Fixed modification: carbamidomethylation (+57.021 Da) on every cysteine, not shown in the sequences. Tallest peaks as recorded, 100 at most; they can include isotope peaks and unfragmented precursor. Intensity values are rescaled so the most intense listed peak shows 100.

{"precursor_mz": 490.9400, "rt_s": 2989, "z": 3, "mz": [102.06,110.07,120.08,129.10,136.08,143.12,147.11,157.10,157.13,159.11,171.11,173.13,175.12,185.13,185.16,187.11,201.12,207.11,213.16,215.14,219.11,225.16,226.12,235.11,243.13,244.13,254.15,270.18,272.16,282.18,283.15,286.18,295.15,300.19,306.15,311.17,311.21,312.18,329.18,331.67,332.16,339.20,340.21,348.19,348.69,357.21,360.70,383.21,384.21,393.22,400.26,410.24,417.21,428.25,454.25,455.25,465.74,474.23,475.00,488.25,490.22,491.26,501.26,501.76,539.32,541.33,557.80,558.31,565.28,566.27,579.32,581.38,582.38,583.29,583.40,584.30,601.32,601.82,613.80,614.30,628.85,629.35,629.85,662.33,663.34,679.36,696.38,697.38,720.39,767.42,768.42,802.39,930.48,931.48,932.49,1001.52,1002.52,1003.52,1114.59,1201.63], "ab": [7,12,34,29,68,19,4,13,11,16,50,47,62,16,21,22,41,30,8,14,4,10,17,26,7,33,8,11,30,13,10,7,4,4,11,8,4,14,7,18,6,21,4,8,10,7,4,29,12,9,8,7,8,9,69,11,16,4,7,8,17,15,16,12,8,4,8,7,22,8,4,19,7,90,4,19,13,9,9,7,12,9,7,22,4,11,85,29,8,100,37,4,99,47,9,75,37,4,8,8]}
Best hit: IGVSLAYALEAAHR 98%
Modified residues: none; Elemental formula: C66H107N19O19; Calculated monoisotopic mass: 1469.7991 Da; Error: -0.6 ppm; Share of listed intensity explained: 81%; Bonds covered: 13 of 13; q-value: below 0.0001; Protein: non-specific serine/threonine protein kinase (FRAAL3292, Q0RKM1); Position in protein: 124-137
What each peak is: y(1) = 175.12, y(2) = 312.18, y(3) = 383.21, y(4) = 454.25, y(5) = 583.29, y(6) = 696.38, y(6)^2 = 348.69, y(7) = 767.42, y(7)^2 = 384.21, y(8) = 930.48, y(8)^2 = 465.74, y(9) = 1001.52, y(9)^2 = 501.26, y(10) = 1114.59, y(10)^2 = 557.80, y(11) = 1201.63, y(11)^2 = 601.32, y(13)^2 = 679.36, b(2) = 171.11, b(3) = 270.18, b(4) = 357.21, b(6) = 541.33, y(2)-NH3 = 295.15, y(5)-H2O = 565.28, y(5)-NH3 = 566.27, y(5)-H2O^2 = 283.15, b(4)-H2O = 339.20, a(2) = 143.12, internal GV-CO = 129.10, internal GV = 157.10, internal LA-CO = 157.13, internal VS-CO = 159.11, internal SL-CO = 173.13, internal LA = 185.13, internal VS = 187.11, internal SL = 201.12, internal AY-CO = 207.11, internal LE-CO = 215.14, internal GVS-H2O = 226.12, internal AY = 235.11, internal LE = 243.13, internal GVS = 244.13, internal SLA-H2O = 254.15, internal SLA = 272.16, internal VSL-H2O = 282.18, internal VSL = 300.19, internal AYA = 306.15, internal LAY = 348.19, imm E = 102.06, imm H = 110.07, imm Y = 136.08, b(4)-H2O 13C = 340.21, y(4) 13C = 455.25, y(9)^2 13C = 501.76, y(5) 13C = 584.30, y(11)^2 13C = 601.82, y(6) 13C = 697.38, y(7) 13C = 768.42, y(8) 13C = 931.48, y(8) 13C2 = 932.49, y(9) 13C = 1002.52, y(9) 13C2 = 1003.52

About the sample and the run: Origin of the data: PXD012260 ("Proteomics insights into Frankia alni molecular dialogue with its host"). The biological material was derived from Frankia alni ACN14a. Experimental condition: strain: ACN14a. Proteolytic enzyme: trypsin. Acquisition instrument: Q Exactive.